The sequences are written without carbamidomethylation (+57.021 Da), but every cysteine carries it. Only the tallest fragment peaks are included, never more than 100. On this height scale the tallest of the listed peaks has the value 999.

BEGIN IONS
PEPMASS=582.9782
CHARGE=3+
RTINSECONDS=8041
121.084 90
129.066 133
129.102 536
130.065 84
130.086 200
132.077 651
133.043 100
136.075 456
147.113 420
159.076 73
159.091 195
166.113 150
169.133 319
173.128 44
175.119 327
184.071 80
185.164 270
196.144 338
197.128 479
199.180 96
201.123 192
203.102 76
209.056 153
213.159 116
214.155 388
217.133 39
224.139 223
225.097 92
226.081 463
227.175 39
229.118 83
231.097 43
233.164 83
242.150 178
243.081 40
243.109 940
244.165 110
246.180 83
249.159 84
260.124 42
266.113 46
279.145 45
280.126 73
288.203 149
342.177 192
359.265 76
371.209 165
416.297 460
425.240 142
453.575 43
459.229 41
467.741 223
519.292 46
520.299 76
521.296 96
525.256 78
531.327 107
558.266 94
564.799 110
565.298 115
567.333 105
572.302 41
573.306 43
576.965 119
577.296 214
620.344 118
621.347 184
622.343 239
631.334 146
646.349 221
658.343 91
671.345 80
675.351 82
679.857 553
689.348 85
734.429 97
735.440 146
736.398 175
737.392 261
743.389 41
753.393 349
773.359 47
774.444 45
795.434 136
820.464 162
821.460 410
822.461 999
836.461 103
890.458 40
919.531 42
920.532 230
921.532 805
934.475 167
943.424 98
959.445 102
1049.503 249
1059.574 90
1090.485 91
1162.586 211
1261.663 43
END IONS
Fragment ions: 147.113 y1, 416.297 y3, 531.327 y4, 646.349 y5, 774.444 y6, 934.475 y7, 467.741 y7^2+, 1049.503 y8, 525.256 y8^2+, 1162.586 y9, 1261.663 y10, 631.334 y10^2+, 679.857 y11^2+, 453.575 y11^3+, 753.393 y12^2+, 242.150 b2, 129.102 y1-18, 130.086 y1-17, 459.229 y7-17^2+, 671.345 y11-17^2+, 224.139 b2-18, 371.209 b3-18, 567.333 b5-18, 795.434 b7-18, 214.155 a2, 577.296 prec-17^3+, 425.240 internal-PVLD, 133.043 imm. C(cam)
Possible peptides: {"QIFPVLDCKDDLRK": "high"}
Formula: C77H127N21O23S
Calculated monoisotopic mass: 1745.9134 Da
Precursor mass error: -0.4 ppm
Share of listed intensity explained: 32%
Bonds covered: 11 of 13
Protein's organism: Homo sapiens
Observed mass: 1745.913 Da
Residues whose order the peaks leave open: Q1-I2, L12-R13

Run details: Source organism: Homo sapiens. Recorded for this sample: material: high-grade serous ovarian tumour tissue; clinical group: high-grade serous ovarian cancer. Proteolytic enzyme: trypsin. Fragment ions were generated by HCD.